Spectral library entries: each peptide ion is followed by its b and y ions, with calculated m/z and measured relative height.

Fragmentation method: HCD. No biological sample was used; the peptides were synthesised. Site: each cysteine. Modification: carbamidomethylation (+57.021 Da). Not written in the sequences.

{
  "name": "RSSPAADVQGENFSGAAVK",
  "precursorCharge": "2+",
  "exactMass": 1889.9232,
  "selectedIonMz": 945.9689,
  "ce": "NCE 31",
  "mz": [1212.560,1206.611,912.453,787.863,784.395,685.326,680.318,606.784,445.277,388.255,317.218,246.181,147.113],
  "intensity": [36,27,64,31,26,100,69,22,36,36,35,55,76],
  "annotation": ["b12","y12","b9","b16^2","b8","b7","b13^2","b12^2","y5","y4","y3","y2","y1"]
}

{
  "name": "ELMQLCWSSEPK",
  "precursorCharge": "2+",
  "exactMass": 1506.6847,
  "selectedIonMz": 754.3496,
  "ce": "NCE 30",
  "mz": [1265.565,1134.525,1006.466,893.382,733.352,633.286,547.272,502.233,460.240,374.174,244.166,243.134,147.113],
  "intensity": [31,50,90,100,51,7,48,5,17,7,61,69,19],
  "annotation": ["y10","y9","y8","y7","y6","y10^2","y5","b4","y4","b3","y2","b2","y1"]
}

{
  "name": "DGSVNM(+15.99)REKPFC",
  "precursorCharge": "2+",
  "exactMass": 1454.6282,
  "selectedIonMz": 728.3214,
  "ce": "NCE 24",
  "mz": [1097.487,1033.473,905.378,670.808,642.297,639.301,598.781,565.767,551.265,549.247,517.240,423.170,359.156,326.117,260.088,179.048],
  "intensity": [5,67,8,100,7,47,4,11,9,5,2,98,2,5,3,14],
  "annotation": ["y8","b9","b8","y11^2","y10^2","b11^2","y9^2","b10^2","y4","y8^2","b9^2","y3","b4","y2","b3","y1"]
}

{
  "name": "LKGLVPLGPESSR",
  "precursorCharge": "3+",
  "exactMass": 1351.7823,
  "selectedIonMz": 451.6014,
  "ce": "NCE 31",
  "mz": [842.437,778.519,745.384,721.497,632.300,620.356,608.413,575.278,511.360,478.226,471.256,421.722,412.292,389.763,373.196,361.252,349.183,316.654,304.710,299.208,288.143,262.151,256.184,242.186,175.119],
  "intensity": [6,7,17,5,100,1,14,51,32,39,1,15,3,1,1,1,32,16,17,3,69,4,1,7,5],
  "annotation": ["y8","b8","y7","b7","y6","y12^2","b6","y5","b5","y4","y9^2","y8^2","b4","b8^2","y7^2","b7^2","y3","y6^2","b6^2","b3","y5^2","y2","b5^2","b2","y1"]
}

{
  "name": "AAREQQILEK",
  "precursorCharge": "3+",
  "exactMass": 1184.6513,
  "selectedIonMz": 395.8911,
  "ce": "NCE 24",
  "mz": [797.426,684.342,630.382,557.814,556.284,522.296,502.324,428.225,399.217,389.239,342.675,315.695,299.183,278.646,276.155,251.665,195.123,147.113,143.081],
  "intensity": [8,51,21,58,38,40,64,8,10,100,28,4,4,22,32,5,3,33,11],
  "annotation": ["b7","b6","y5","y9^2","b5","y8^2","y4","b4","b7^2","y3","b6^2","y5^2","b3","b5^2","y2","y4^2","y3^2","y1","b2"]
}

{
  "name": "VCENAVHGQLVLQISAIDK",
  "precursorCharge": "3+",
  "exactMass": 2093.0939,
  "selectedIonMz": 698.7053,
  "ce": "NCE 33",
  "mz": [1421.811,1320.673,1284.752,1227.731,1207.589,1108.520,1099.672,998.020,995.436,986.588,918.005,887.520,867.378,853.483,810.356,796.462,774.436,760.943,711.409,646.377,604.298,574.229,554.764,533.293,498.222,446.261,444.263,389.149,375.224,262.140,260.106,147.113],
  "intensity": [26,4,42,8,19,44,21,46,31,35,54,100,4,32,8,13,61,8,46,74,9,16,44,87,36,31,3,11,37,68,68,29],
  "annotation": ["y13","b12","y12","y11","b11","b10","y10","y18^2","b9","y9","y17^2","y8","b8","y16^2","b7","y15^2","y7","y14^2","y13^2","y6","b11^2","b5","b10^2","y5","b9^2","y4","y8^2","b3","y3","y2","b2","y1"]
}

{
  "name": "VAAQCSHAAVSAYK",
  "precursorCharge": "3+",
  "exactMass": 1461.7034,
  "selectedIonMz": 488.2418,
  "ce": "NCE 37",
  "mz": [1093.510,933.479,896.404,846.447,825.367,754.330,709.388,682.325,646.806,638.351,617.271,611.288,567.314,547.258,530.239,468.245,467.243,423.727,413.187,381.213,377.669,310.176,242.150,171.113,147.113],
  "intensity": [35,32,22,34,23,5,61,20,26,41,2,5,24,32,2,56,13,20,4,24,4,89,8,100,99],
  "annotation": ["y10","y9","b9","y8","b8","b7","y7","y13^2","y12^2","y6","b6","y11^2","y5","y10^2","b5","y4","y9^2","y8^2","b8^2","y3","b7^2","y2","b3","b2","y1"]
}

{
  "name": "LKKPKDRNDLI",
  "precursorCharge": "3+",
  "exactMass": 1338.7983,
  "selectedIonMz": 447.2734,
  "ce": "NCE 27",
  "mz": [970.532,873.479,745.384,630.357,613.864,604.859,549.817,548.317,485.769,370.281,360.213,355.732,298.218,245.186,242.186,132.102],
  "intensity": [19,2,5,3,67,100,88,72,18,2,3,2,3,6,13,36],
  "annotation": ["y8","y7","y6","y5","y10^2","b10^2","y9^2","b9^2","y8^2","b3","y3","b6^2","b5^2","y2","b2","y1"]
}

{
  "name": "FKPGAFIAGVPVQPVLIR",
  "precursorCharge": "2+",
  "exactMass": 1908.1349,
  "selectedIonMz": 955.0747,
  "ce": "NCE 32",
  "mz": [1633.979,1536.926,1479.905,1408.867,1261.799,1148.715,1077.678,1020.656,988.561,921.588,881.541,832.472,824.535,817.493,761.434,725.467,648.350,401.287,288.203,276.171,175.119],
  "intensity": [15,5,2,12,21,55,42,7,7,100,4,5,2,21,4,4,3,2,2,6,10],
  "annotation": ["y16","y15","y14","y13","y12","y11","y10","y9","b10","y8","y17^2","b8","y7","y16^2","b7","y6","b6","y3","y2","b2","y1"]
}

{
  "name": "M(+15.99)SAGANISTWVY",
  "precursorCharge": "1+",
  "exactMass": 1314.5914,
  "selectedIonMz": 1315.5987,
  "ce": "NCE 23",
  "mz": [1134.525,1035.456,1010.494,882.436,849.377,768.393,748.329,661.297,655.309,548.213,434.170],
  "intensity": [100,50,3,3,17,3,15,42,2,9,2],
  "annotation": ["b11","b10","y9","y7","b9","y6","b8","b7","y5","b6","b5"]
}